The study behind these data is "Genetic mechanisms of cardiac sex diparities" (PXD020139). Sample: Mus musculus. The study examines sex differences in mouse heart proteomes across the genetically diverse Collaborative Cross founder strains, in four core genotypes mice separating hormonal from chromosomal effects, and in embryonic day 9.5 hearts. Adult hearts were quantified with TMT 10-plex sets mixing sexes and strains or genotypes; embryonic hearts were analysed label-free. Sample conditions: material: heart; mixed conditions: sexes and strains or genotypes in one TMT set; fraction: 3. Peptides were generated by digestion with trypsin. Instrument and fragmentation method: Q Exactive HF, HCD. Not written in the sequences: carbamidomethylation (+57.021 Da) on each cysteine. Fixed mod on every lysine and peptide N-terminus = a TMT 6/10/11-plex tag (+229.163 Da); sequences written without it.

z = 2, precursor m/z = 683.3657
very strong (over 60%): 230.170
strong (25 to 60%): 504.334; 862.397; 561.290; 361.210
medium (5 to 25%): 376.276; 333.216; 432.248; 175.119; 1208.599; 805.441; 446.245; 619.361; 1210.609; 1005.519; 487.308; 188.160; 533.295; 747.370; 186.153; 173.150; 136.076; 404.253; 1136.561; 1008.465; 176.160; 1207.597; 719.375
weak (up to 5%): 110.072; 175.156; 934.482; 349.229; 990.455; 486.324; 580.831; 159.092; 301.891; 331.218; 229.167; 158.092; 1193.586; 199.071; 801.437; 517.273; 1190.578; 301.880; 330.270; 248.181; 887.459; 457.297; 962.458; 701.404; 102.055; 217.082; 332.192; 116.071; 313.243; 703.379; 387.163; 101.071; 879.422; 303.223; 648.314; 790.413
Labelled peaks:
376.276: y1 +K
504.334: y2 +Q
619.361: y3 +D
805.441: y4 +W
934.482: y5 +E
1005.519: y6 +A
361.210: b1 +M
432.248: b2 +A
561.290: b3 +E
747.370: b4 +W
862.397: b5 +D
990.455: b6 +Q
486.324: y2-H2O
487.308: y2-NH3
333.216: a1
404.253: a2
533.295: a3
719.375: a4
962.458: a6
101.071: Imm-Q
102.055: Imm-E
159.092: Imm-W
230.170: whole tag
Best candidate: MAEWDQK
Estimated probability: 99%
Also possible: none
Modified residues: only the fixed ones
Formula: C55[13C]8H98N12[15N]2O17S
Theoretical neutral mass: 1364.7164 Da
Mass error: +0.3 ppm
Matched intensity: 69%
Bond coverage: 6 of 6
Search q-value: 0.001
Taxon: Mus musculus
Neutral mass: 1364.717 Da
Order taken from the database: none